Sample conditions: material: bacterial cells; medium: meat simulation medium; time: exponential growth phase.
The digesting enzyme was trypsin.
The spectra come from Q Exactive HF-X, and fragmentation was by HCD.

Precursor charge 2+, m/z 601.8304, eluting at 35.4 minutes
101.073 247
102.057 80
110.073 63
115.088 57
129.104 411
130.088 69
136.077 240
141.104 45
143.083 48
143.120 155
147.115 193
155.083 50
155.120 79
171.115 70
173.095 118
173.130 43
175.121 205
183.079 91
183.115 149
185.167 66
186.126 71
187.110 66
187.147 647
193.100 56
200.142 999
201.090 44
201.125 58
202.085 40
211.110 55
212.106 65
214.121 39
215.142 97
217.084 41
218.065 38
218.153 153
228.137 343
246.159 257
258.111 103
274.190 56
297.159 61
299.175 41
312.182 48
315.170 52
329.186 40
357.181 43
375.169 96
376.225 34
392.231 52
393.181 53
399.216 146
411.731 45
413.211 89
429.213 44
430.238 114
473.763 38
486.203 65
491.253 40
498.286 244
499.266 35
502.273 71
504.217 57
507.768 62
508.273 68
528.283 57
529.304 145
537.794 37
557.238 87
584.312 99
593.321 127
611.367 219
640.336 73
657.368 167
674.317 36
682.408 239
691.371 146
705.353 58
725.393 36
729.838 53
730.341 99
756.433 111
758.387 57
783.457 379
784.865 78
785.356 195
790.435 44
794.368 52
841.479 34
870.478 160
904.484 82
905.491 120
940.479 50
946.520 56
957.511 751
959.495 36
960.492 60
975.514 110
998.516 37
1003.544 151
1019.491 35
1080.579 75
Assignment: GLQNVTVDSAAK
Confidence in the match: highly likely
Chemical formula: C50H87N15O19
Calculated mass: 1201.6303 Da
Share of listed intensity explained: 26%
Cleavages seen: 8 of 11
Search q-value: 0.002
Precursor neutral mass: 1201.646 Da
Labelled peaks: {"101.073": "Imm-Q", "129.104": "y1-H2O", "130.088": "y1-NH3", "143.120": "a2", "147.115": "y1", "171.115": "b2", "200.142": "y2-H2O", "201.125": "y2-NH3", "218.153": "y2", "299.175": "b3", "376.225": "y4", "491.253": "y5", "507.768": "y10-H2O++", "508.273": "y10-H2O++ iso1", "593.321": "precursor-NH3++", "691.371": "y7", "790.435": "y8", "904.484": "y9"}